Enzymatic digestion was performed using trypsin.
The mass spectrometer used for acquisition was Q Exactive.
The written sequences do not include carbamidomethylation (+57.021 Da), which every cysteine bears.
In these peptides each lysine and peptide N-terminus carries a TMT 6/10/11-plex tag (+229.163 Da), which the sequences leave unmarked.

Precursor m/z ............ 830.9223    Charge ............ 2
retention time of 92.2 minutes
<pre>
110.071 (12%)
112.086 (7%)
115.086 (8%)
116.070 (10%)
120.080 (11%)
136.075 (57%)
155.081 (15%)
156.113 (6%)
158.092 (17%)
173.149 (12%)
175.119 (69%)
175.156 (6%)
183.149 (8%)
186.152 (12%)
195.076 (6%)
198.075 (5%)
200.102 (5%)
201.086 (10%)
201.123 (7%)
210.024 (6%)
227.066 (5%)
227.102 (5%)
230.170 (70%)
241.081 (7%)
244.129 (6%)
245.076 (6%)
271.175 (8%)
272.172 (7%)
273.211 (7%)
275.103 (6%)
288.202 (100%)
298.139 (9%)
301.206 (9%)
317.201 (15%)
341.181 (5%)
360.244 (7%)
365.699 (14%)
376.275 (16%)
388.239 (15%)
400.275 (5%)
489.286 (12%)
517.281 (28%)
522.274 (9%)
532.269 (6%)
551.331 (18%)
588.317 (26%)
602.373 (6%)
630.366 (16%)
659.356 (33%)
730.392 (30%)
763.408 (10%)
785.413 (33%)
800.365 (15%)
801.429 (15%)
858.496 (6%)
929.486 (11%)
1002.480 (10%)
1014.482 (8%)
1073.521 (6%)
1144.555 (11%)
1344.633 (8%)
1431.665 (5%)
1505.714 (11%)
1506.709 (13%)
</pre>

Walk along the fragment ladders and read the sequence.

Precursor record: m/z 830.9223 | charge 2+ | neutral mass 1659.830 Da.

y ladder (C-terminus first), start = water + proton (19.018):
y1 175.119: +156.101 = R
y2 288.202: +113.083 = L/I
y4 532.269: +244.067 = perhaps D + E (order unknown)
y? 1002.480: +470.211 = a gap that this step does not resolve
y? 1073.521: +71.041 = A
y? 1144.555: +71.034 = A
y? 1344.633: +200.078 = perhaps A + E (order unknown)
Delta (MH+ - last y): 316.20 = S with the terminal +229.16

The b ladder begins at 1.007 (a proton) and is read from the N-terminus:
b1 317.201: +316.194 = S with the terminal +229.16
b2 388.239: +71.038 = A
b3 517.281: +129.042 = E
b4 588.317: +71.036 = A
b5 659.356: +71.039 = A
b6 730.392: +71.036 = A
b7 801.429: +71.037 = A
b8 929.486: +128.057 = Q

Across the two ladders, b 929.486 to the complement of y 532.269: 200.09 = perhaps A + E (order unknown)

That gives SAEAAAAQ[200.09 Da][244.067 Da]LR; these steps do not settle the rest. L = Leu or Ile.

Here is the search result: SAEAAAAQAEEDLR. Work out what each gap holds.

Gap 200.09 -> AE (200.080)
Gap 244.067 -> ED (244.070)
Total: 1659.827 Da calculated, 1659.830 Da from the precursor.

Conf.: 99%
Peak identities:
imm(R-NH3)	112.086
y1-NH3	158.092
y1	175.119
int AQ	200.102
int AE	201.086
int ED-H2O	227.066
intact tag	230.170
int ED	245.076
y2-NH3	271.175
y2	288.202
b1	317.201
a2	360.244
b2	388.239
a3	489.286
b3	517.281
y4	532.269
b4	588.317
b5	659.356
b6	730.392
b7	801.429
b8	929.486
y9	1002.480
y10	1073.521
y11	1144.555
y13	1344.633